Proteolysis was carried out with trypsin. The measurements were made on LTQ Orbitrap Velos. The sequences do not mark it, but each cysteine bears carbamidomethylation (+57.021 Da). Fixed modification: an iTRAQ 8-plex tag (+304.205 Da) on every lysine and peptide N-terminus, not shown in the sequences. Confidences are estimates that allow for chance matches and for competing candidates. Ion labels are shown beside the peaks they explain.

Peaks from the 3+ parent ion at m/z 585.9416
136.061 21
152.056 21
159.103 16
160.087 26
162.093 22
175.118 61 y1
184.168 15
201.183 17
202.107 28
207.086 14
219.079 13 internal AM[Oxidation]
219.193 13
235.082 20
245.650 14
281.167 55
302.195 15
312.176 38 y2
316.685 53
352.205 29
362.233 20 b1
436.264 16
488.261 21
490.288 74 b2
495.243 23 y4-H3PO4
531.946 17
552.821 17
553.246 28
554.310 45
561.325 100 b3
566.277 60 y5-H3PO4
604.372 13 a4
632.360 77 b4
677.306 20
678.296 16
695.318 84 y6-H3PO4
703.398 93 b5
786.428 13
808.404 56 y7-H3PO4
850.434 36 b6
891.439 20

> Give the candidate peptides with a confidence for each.
1. GQAAAM[Oxidation]IEANS[Phospho]HR, 99%

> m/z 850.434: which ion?
At m/z 850.434 the ion is b6, which denotes the first 6 residues (GQAAAM), charge 1+.

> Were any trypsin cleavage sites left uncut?
None were missed.